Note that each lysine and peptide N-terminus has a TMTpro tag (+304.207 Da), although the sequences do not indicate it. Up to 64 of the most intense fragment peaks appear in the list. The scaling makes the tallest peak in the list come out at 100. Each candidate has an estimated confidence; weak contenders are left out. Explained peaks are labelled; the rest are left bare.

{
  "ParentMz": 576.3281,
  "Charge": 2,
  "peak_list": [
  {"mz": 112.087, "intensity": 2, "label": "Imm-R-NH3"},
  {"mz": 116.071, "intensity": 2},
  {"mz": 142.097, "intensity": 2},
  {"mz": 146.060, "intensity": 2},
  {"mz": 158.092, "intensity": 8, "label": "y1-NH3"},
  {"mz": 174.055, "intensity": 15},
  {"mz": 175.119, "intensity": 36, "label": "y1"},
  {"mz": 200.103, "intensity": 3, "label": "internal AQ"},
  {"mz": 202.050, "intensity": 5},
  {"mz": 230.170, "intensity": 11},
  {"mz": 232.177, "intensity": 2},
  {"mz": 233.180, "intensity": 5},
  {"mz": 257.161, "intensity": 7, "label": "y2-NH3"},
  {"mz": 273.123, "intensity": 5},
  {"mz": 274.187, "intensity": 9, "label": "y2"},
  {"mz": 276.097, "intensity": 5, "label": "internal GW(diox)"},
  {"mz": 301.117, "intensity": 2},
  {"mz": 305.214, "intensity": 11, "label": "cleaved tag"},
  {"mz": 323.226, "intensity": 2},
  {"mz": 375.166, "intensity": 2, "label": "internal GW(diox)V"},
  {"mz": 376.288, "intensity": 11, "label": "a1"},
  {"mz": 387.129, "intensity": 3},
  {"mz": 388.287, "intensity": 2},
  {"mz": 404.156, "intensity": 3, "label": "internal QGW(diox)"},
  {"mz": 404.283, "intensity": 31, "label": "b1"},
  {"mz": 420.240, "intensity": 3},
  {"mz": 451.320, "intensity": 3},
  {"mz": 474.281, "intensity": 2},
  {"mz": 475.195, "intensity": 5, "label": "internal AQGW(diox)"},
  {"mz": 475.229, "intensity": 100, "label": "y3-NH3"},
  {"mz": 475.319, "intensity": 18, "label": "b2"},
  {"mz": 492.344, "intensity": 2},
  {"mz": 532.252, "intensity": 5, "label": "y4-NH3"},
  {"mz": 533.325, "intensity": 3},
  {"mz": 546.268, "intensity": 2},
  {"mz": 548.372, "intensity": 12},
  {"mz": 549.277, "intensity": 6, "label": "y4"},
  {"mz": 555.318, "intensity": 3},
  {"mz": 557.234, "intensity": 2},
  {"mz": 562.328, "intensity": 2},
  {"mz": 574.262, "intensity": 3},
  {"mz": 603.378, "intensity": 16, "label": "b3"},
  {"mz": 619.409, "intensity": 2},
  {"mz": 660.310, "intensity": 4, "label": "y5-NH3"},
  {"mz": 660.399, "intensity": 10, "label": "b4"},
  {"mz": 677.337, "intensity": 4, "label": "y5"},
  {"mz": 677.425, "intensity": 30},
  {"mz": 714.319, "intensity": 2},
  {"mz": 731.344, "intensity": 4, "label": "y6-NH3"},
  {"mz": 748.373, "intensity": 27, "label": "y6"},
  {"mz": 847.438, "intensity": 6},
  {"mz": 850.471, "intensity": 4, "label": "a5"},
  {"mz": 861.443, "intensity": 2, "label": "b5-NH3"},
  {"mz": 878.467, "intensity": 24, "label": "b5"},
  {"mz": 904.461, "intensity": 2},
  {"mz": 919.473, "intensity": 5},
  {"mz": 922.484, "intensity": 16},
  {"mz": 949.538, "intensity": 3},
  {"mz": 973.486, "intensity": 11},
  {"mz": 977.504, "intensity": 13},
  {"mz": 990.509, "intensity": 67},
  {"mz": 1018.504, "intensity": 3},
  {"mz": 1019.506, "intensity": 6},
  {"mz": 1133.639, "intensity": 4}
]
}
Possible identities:
1. VAQGW(diox)VR	0.90
Modified residues: dioxidation on W5 | Mass error: -0.3 ppm | Intensity explained: 57% | Backbone bonds with an ion: 6 of 6 | Protein: Myozenin-3 (Myoz3, Q8R4E4) | Organism: Mus musculus | Neutral mass: 1150.642 Da | Order taken from the database: none

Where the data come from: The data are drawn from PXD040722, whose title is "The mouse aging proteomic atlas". The sample comes from Mus musculus. Enzyme: trypsin. The instrument used was Orbitrap Fusion Lumos.